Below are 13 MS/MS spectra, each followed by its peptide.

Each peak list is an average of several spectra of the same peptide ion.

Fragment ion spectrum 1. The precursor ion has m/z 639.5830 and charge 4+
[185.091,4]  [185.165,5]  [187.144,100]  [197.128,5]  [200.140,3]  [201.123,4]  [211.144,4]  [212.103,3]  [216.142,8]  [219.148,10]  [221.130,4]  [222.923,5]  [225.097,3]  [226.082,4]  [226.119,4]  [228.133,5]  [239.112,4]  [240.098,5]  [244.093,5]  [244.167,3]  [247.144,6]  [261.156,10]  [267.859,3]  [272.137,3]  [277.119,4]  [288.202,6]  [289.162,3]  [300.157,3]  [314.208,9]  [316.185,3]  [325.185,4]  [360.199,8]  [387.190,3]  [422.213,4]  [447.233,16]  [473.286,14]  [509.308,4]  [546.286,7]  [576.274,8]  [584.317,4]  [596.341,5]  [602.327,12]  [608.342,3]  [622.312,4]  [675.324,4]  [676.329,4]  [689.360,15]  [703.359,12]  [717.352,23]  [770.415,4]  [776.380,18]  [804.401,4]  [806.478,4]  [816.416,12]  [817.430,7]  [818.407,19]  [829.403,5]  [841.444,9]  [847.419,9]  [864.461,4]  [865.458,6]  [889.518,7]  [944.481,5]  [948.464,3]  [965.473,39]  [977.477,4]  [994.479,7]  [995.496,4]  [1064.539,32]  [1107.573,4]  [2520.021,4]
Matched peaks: y2 (289.162); y3 (360.199); y4 (473.286); y5 (602.327); y6 (717.352); y7 (816.416); y8 (944.481); b7 (770.415); b8 (841.444); b18^2 (977.477); y2-NH3 (272.137); y5-H2O (584.317); b2-H2O (197.128); a2 (187.144); y7 isotope (817.430)
Plausible peptides:
  LTISHAFALATLN(deam)EQQVDELANR | fairly high, 90%

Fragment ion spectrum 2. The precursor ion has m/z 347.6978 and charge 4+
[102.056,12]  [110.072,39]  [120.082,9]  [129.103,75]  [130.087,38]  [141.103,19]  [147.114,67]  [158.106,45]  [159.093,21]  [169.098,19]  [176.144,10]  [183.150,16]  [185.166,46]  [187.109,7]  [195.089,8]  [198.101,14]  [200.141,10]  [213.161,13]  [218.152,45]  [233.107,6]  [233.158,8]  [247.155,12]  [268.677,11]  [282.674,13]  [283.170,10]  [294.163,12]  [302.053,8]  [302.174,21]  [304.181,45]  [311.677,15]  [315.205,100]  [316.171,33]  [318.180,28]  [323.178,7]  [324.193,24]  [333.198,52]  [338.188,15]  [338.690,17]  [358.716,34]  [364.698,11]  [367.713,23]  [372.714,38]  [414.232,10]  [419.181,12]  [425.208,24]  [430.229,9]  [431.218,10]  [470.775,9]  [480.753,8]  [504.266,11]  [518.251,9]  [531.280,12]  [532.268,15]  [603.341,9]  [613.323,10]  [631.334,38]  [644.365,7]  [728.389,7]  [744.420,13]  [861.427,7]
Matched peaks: y1 (147.114); y2 (218.152); y3 (315.205); y3^2 (158.106); y4 (430.229); y5 (531.280); y6 (644.365); b2 (213.161); b6 (631.334); b6^2 (316.171); b7 (744.420); b7^2 (372.714); y1-H2O (129.103); y1-NH3 (130.087); y2-H2O (200.141); b6-H2O (613.323); b9-H2O^2 (470.775); a2 (185.166); a6 (603.341); int(PA-CO) (141.103); int(PA) (169.098); int(GH) (195.089); int(VGH) (294.163); int(SHL) (338.188); int(GHSH) (419.181); imm(H) (110.072)
Plausible peptides:
  LVGHSHLLTDPAK | high, 99%

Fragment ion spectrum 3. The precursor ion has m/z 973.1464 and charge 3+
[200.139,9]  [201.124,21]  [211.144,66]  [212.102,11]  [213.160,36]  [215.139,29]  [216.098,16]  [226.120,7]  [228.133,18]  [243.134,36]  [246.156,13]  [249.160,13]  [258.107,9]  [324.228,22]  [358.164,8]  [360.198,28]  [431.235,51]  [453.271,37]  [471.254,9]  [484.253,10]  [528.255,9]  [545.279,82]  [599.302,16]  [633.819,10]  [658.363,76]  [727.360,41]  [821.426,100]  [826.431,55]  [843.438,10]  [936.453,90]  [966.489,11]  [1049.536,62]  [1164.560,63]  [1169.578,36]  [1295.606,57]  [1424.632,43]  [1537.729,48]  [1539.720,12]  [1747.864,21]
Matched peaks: y2 (246.156); y3 (360.198); y4 (431.235); y5 (545.279); y6 (658.363); y7 (821.426); y8 (936.453); y9 (1049.536); y10 (1164.560); y11 (1295.606); y12 (1424.632); y13 (1537.729); y15 (1747.864); b2 (213.160); b6 (599.302); b7 (727.360); b8 (826.431); b10-H2O (966.489); int(QV-CO) (200.139); int(PI) (211.144); int(LE-CO) (215.139); int(SAG) (216.098); int(QV) (228.133); int(LE) (243.134); int(EGA) (258.107); int(PIL) (324.228); int(VEE) (358.164); int(Q(deam)PIL) (453.271)
Plausible peptides:
  LVEEGAQVSAGQ(deam)PILEMDLDYLNANAR | high, 99%

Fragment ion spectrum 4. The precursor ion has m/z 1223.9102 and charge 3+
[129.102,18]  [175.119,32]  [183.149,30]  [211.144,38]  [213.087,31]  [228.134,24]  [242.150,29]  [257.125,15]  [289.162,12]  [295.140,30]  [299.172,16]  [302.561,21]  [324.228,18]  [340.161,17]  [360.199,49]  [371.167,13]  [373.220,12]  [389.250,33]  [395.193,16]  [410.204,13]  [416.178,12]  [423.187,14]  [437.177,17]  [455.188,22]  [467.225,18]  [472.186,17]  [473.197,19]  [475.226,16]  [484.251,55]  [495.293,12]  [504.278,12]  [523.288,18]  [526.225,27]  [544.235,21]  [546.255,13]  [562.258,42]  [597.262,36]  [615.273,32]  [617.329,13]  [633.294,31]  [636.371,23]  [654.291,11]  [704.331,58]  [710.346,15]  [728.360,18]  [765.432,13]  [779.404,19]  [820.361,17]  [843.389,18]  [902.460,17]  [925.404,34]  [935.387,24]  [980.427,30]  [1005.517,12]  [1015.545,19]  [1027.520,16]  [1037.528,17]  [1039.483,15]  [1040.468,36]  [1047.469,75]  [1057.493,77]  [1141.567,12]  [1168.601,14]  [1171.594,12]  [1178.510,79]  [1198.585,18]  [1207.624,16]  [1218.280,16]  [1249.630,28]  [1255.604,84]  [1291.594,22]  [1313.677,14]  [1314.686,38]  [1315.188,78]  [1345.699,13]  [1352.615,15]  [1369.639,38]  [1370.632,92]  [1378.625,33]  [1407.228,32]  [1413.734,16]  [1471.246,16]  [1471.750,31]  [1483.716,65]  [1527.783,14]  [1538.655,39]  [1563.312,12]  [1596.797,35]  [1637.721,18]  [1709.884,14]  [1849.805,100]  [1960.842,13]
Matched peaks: y1 (175.119); y2 (289.162); y3 (360.199); y4 (475.226); y5 (562.258); y6 (633.294); y7 (704.331); y10 (1047.469); y11 (1178.510); y12 (1291.594); y13 (1378.625); y14 (1538.655); y15 (1637.721); y17 (1849.805); y17^2 (925.404); b2 (228.134); b3 (299.172); b5 (484.251); b10 (1057.493); b12 (1255.604); b13 (1369.639); y18-NH3 (1960.842); y18-H2O^2 (980.427); b5-NH3 (467.225); b10-H2O (1039.483); b10-NH3 (1040.468); b13-NH3 (1352.615); int(PL-CO) (183.149); int(PL) (211.144); int(PD) (213.087); int(LQ) (242.150); int(AGQ) (257.125); int(PLL) (324.228); int(NAGQ) (371.167); int(PTNP) (410.204); int(PDVC(cam)) (472.186); int(PTNPL) (523.288); int(PTNPLL) (636.371)
Plausible peptides:
  LNAGQPFDDVPTNPLLQPDVC(cam)SLMLDDAASDANR | high, 99%

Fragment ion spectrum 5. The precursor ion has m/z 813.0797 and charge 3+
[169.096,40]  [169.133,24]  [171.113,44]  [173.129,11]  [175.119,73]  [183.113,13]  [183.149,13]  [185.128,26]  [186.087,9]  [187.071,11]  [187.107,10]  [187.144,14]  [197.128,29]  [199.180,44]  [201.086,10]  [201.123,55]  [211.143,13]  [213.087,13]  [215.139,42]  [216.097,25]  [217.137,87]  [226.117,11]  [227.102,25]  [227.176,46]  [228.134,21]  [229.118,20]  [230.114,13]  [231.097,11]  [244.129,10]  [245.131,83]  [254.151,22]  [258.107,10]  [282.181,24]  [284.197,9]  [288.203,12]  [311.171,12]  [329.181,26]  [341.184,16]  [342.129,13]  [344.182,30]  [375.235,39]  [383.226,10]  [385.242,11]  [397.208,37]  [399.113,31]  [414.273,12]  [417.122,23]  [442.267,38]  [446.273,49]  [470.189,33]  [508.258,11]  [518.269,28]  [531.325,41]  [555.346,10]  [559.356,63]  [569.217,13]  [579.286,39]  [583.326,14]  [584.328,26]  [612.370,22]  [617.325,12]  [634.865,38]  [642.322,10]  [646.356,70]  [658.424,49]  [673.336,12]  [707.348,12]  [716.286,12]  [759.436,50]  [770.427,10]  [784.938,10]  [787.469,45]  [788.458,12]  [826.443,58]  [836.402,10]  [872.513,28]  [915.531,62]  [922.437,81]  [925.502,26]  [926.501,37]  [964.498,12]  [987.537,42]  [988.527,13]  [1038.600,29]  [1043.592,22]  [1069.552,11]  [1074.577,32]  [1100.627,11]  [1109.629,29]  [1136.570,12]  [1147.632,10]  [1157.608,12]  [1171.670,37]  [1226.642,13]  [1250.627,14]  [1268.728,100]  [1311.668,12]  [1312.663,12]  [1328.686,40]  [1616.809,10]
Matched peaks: y1 (175.119); y5 (579.286); y6 (707.348); y8 (922.437); y9^2 (518.269); y10 (1136.570); b2 (227.176); a2 (199.180)
Plausible peptides:
  LLPDEQYTLLN(deam)TLSQQAFGER | fairly high, 90%

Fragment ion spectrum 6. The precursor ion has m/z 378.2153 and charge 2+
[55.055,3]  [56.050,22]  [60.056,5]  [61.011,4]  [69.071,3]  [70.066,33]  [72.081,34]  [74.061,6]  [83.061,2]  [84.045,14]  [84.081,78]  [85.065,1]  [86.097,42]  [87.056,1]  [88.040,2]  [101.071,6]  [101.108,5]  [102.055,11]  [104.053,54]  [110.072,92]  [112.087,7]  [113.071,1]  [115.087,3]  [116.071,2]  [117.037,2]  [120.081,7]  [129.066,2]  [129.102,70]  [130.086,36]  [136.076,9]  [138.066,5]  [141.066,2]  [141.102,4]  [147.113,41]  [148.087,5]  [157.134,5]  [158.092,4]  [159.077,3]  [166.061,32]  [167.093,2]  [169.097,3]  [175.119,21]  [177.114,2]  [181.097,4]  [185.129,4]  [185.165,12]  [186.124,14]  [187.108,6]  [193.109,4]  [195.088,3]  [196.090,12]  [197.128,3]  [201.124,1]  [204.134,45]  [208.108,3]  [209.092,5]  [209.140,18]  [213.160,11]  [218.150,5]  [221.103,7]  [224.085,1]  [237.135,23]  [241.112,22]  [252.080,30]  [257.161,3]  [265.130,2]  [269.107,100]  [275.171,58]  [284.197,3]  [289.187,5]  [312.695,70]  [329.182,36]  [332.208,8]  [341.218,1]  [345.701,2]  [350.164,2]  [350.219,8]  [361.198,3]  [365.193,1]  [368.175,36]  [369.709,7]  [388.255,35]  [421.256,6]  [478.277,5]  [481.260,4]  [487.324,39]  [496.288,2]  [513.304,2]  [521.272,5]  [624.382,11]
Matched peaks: y1 (147.113); y2 (204.134); y3 (275.171); y4 (388.255); y5 (487.324); y6 (624.382); y6^2 (312.695); b2 (269.107); b3 (368.175); b4 (481.260); y1-H2O (129.102); y1-NH3 (130.086); y2-H2O (186.124); y2-NH3 (187.108); y3-H2O (257.161); b3-H2O (350.164); a2 (241.112); int(AG-CO) (101.071); int(AG) (129.066); int(IA-CO) (157.134); int(IA) (185.129); int(VI-CO) (185.165); int(HV-CO) (209.140); int(VI) (213.160); int(HV) (237.135); int(VIA) (284.197); int(VIAG) (341.218); int(HVI) (350.219); int(HVIA) (421.256); imm(V) (72.081); imm(K-NH3) (84.081); imm(L/I) (86.097); imm(K) (101.108); imm(M) (104.053); imm(H) (110.072)
Plausible peptides:
  MHVIAGK | high, 99%

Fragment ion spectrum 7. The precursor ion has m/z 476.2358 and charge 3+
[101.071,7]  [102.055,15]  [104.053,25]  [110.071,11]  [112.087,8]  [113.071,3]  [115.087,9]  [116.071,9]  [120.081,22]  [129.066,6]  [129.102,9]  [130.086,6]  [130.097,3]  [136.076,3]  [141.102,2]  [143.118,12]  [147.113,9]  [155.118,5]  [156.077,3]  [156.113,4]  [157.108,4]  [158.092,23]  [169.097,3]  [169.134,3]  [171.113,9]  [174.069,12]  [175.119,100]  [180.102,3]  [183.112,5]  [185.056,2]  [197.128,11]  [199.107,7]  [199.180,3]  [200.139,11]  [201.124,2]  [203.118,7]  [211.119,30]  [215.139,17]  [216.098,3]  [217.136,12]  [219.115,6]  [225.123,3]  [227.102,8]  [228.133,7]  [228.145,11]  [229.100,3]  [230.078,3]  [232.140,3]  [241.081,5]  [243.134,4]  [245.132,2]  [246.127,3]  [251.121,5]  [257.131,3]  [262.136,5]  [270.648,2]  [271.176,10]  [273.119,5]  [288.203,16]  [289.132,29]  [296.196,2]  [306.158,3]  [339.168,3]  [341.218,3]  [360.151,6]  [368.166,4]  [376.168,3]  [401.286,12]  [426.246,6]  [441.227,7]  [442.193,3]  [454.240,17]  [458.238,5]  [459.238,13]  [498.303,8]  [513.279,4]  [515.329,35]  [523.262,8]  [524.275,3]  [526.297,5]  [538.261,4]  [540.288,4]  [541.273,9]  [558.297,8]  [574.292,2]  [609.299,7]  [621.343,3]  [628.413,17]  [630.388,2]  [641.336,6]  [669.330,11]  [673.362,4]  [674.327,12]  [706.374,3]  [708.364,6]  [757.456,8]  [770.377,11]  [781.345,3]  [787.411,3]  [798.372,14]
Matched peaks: y1 (175.119); y2 (288.203); y5 (674.327); y6 (787.411); b2 (245.132); y1-H2O (157.108); y1-NH3 (158.092); y2-NH3 (271.176); a2 (217.136); imm(E) (102.055); imm(M) (104.053); imm(H) (110.071); imm(R-NH3) (112.087)
Plausible peptides:
  MIGSNHLPEC(cam)LR | high, 99%

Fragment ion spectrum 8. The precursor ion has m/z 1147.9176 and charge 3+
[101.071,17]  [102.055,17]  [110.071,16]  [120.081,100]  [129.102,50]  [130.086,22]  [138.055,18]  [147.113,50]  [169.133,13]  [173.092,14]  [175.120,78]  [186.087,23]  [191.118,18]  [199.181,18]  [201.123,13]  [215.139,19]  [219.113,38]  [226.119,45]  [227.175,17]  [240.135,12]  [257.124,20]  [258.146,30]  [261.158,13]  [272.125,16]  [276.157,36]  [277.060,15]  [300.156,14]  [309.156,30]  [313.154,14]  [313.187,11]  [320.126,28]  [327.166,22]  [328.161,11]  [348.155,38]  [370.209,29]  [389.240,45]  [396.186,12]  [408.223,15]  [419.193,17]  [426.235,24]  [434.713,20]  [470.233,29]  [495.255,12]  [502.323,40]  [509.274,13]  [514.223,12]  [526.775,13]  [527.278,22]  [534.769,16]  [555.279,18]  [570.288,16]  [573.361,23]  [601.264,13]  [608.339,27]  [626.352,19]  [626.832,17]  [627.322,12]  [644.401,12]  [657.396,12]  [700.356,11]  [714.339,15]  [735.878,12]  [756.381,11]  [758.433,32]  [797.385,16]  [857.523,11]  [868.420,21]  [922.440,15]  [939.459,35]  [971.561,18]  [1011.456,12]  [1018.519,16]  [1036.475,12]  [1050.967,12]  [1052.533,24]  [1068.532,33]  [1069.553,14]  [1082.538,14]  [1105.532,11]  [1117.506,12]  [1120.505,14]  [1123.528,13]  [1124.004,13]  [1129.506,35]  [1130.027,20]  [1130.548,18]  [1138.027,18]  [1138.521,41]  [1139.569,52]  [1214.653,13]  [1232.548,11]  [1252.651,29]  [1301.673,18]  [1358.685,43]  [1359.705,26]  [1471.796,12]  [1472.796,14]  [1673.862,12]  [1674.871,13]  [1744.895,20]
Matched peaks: y1 (147.113); y2 (276.157); y3 (389.240); y4 (502.323); y5 (573.361); y6 (644.401); y7 (758.433); y8 (857.523); y9 (971.561); b2 (201.123); b4 (426.235); b5 (527.278); b6 (626.352); b10 (1068.532); b11 (1139.569); b12 (1252.651); y1-H2O (129.102); y1-NH3 (130.086); y2-H2O (258.146); b4-H2O (408.223); b5-H2O (509.274); int(NAA) (257.124); int(AEA) (272.125); int(EGL) (300.156); int(PQT-H2O) (309.156); int(SPQ) (313.154); int(PQT) (327.166); int(NVN) (328.161); int(FAE) (348.155); int(NAAI) (370.209); int(FAEA) (419.193); int(PQTVE) (555.279); imm(Q) (101.071); imm(E) (102.055); imm(F) (120.081); b10 isotope (1069.553)
Plausible peptides:
  LSPQTVEQNAAIFAEAEGLLGSN(deam)ENVNAALLEK | fairly high, 85%
  LSPQTVEQN(deam)AAIFAEAEGLLGSNENVNAALLEK | very low, 10%
Localization is not certain.

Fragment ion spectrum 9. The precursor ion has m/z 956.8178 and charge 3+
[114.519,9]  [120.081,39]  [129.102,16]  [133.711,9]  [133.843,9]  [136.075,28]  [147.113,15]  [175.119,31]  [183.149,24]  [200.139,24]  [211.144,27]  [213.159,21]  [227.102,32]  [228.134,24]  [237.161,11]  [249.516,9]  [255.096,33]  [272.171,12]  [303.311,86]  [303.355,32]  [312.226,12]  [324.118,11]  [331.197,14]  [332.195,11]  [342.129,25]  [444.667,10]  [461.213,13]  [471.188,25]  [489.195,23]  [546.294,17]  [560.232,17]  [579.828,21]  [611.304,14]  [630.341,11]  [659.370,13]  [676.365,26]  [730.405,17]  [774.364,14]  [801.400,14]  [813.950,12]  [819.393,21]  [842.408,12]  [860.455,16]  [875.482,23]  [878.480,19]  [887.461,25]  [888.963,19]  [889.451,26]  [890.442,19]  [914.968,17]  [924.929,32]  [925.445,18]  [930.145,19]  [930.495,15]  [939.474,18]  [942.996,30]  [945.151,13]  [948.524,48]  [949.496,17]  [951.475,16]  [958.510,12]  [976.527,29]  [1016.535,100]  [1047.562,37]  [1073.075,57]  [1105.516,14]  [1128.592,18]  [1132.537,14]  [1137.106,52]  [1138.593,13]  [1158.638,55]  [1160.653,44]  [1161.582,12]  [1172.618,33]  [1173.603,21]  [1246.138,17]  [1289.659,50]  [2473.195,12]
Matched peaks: y1 (147.113); y3 (332.195); y5 (546.294); y6 (659.370); y7 (730.405); y9 (948.524); y11 (1158.638); y11^2 (579.828); b2 (228.134); b14^2 (774.364); b20^2 (1105.516); y1-H2O (129.102); y9-H2O (930.495); y20-NH3^2 (1073.075); a2 (200.139); imm(F) (120.081); imm(Y) (136.075)
Plausible peptides:
  LNNAFM(ox)LHASTSPFYPLFAALDVNAK | fairly high, 90%

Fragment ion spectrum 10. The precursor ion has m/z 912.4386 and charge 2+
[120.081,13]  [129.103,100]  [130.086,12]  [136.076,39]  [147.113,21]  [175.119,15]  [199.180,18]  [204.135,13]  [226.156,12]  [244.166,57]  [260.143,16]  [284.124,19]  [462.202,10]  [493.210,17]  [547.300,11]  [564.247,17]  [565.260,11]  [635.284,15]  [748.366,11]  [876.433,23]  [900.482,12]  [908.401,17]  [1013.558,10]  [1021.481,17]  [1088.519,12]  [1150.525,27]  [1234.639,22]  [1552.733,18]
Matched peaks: y1 (147.113); y2 (204.135); y4 (493.210); y5 (564.247); y6 (635.284); y7 (748.366); y8 (908.401); y9 (1021.481); y10 (1150.525); b2 (260.143); b4 (462.202); y1-H2O (129.103); y1-NH3 (130.086)
Plausible peptides:
  MKSDLVELC(cam)LAAC(cam)EGK | high, 99%

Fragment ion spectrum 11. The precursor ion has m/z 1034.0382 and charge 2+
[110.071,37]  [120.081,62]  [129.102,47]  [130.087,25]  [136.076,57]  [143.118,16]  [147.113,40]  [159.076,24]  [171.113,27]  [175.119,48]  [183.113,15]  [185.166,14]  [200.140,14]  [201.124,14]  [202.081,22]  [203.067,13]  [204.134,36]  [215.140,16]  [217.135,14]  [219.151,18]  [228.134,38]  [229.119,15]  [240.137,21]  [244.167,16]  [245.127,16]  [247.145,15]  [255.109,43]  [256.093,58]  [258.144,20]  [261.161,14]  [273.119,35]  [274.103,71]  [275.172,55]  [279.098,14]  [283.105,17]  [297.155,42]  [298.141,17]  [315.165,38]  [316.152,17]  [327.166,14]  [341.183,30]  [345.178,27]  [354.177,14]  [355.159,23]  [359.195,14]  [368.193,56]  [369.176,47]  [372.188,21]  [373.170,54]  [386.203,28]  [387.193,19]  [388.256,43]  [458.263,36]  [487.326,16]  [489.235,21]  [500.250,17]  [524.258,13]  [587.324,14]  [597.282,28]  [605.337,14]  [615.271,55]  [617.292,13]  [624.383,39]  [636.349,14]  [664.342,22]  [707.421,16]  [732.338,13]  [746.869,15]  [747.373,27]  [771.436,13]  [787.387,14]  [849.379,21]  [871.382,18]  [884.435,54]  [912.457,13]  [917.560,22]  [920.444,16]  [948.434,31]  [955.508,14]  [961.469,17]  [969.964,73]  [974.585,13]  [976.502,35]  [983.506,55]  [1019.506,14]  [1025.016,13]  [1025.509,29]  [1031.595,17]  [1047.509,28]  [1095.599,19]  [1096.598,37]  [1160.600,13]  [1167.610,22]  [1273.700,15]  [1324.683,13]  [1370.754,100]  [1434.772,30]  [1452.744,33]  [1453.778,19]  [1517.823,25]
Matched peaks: y1 (147.113); y2 (204.134); y3 (275.172); y4 (388.256); y5 (487.326); y6 (624.383); y11 (1095.599); y15 (1434.772); b2 (229.119); b3 (316.152); b4 (387.193); b8 (787.387); y1-H2O (129.102); y1-NH3 (130.087); y3-NH3 (258.144); y7-CH4SO (707.421); y9-CH4SO (917.560); y10-CH4SO (974.585); y11-CH4SO (1031.595); y14-CH4SO (1273.700); y15-CH4SO (1370.754); y16-CH4SO (1517.823); b3-H2O (298.141); b4-H2O (369.176); a2 (201.124); a4 (359.195); precursor-H2O^2 (1025.016); precursor-NH3^2 (1025.509); int(N(deam)SA-H2O) (256.093); int(N(deam)SA) (274.103); int(N(deam)SAV) (373.170); imm(H) (110.071); imm(F) (120.081)
Plausible peptides:
  LN(deam)SAVFPGGQGGPLM(ox)HVIAGK | high, 98%

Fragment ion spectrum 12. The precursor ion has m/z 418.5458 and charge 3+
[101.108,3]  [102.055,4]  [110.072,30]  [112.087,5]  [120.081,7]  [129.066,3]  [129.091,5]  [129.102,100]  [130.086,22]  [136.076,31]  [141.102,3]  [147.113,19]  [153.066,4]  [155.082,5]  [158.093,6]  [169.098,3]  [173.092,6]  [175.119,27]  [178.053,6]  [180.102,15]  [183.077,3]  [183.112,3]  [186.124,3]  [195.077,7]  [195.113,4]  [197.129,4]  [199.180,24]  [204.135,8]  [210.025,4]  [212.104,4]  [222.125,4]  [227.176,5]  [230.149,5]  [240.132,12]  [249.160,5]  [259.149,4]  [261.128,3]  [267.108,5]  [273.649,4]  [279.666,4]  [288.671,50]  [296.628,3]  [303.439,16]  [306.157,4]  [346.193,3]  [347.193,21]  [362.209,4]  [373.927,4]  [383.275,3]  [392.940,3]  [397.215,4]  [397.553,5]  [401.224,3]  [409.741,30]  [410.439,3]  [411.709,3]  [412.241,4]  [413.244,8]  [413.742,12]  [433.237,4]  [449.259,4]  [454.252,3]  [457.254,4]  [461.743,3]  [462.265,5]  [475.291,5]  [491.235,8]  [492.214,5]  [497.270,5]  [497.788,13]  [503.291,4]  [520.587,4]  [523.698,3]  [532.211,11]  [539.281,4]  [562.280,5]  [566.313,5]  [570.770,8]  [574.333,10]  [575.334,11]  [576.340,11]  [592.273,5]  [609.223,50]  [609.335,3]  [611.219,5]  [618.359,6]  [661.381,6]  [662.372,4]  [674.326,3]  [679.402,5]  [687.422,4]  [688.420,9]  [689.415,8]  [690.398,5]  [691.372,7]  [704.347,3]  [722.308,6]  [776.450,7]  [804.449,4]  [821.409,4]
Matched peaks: y1 (147.113); y2 (204.135); y4 (362.209); y5 (433.237); y6 (562.280); y7 (690.398); y9^2 (461.743); y10^2 (497.270); y11^2 (570.770); b2 (261.128); b7 (821.409); y1-H2O (129.102); y1-NH3 (130.086); y2-H2O (186.124); y4-NH3^2 (173.092); b2-CH4SO (197.129); b6-H2O (674.326); precursor-CH4SO^3 (397.215); imm(K) (101.108); imm(E) (102.055); precursor-CH4SO^3 isotope (397.553)
Plausible peptides:
  LM(ox)ATMKEASAGK | fairly high, 85%

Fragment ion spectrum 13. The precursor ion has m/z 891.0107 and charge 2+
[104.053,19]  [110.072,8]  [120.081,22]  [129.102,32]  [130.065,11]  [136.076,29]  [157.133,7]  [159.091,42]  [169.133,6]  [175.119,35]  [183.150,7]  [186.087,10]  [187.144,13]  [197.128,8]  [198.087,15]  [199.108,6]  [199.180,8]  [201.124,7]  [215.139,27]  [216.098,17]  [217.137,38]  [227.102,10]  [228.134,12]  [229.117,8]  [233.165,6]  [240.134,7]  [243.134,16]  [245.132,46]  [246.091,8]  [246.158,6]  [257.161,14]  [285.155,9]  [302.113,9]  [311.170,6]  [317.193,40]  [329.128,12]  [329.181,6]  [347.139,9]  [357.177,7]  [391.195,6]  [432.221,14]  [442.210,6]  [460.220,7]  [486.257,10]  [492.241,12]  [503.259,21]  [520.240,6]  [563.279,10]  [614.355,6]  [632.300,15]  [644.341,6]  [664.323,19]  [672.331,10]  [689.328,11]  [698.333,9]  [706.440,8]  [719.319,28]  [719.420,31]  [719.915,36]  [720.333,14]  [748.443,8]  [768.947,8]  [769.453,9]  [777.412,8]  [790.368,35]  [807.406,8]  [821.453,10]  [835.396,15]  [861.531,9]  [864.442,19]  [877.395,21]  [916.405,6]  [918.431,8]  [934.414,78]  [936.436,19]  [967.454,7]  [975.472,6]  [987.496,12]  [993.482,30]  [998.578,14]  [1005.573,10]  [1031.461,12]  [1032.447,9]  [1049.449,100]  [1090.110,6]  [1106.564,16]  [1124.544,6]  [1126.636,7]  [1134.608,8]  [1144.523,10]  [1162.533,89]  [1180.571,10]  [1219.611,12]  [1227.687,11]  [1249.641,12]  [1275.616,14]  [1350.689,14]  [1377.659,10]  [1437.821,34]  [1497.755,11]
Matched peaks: y1 (175.119); y2 (246.158); y6 (748.443); y7 (861.531); y8 (998.578); y9 (1126.636); y10 (1227.687); y10^2 (614.355); y12 (1437.821); y12^2 (719.420); y13^2 (768.947); b2 (245.132); a2 (217.137); imm(M) (104.053); imm(H) (110.072); imm(F) (120.081); y12^2 isotope (719.915); y13^2 isotope (769.453)
Plausible peptides:
  MIVPLTQHLFELIAR | high, 99%

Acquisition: The specimen is from Escherichia coli. Which fragmentation method? HCD.